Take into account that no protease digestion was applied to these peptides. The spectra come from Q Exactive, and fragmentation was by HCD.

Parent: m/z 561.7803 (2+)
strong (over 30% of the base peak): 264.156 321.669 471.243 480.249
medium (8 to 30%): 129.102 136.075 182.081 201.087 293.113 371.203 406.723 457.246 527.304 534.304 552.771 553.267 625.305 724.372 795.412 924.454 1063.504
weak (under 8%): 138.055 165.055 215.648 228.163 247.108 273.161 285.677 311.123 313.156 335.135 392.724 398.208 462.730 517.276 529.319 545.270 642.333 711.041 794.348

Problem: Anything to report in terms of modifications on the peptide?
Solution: No modification to report.

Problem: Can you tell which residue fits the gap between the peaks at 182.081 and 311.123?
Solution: The distance between the peaks is 129.042, which fits the residue mass of glutamate (E), 129.043.

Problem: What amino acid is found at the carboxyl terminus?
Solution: It is tyrosine (Y).

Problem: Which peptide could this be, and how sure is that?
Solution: RVRDDVAEY
Confidence: 99%

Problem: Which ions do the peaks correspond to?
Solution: imm. Y 136.075, y1 182.081, int. AE 201.087, b4^2 264.156, y2-H2O 293.113, y2 311.123, b5-NH3^2 313.156, b5^2 321.669, b6^2 371.203, b7-NH3^2 398.208, b7^2 406.723, b8-NH3^2 462.730, b8^2 471.243, b4 527.304, parent-H2O^2 552.771, parent-NH3^2 553.267, b5-NH3 625.305, b5 642.333, b6-NH3 724.372, b7-NH3 795.412, b8-NH3 924.454

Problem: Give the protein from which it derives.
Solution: Bystin (BYSL, Q13895), residues 257 to 265.

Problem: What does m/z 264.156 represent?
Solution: Peak m/z 264.156 -> b4^2: the first 4 residues (RVRD), charge 2+.

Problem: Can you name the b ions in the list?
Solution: b4, b5, b6, b7 and b8.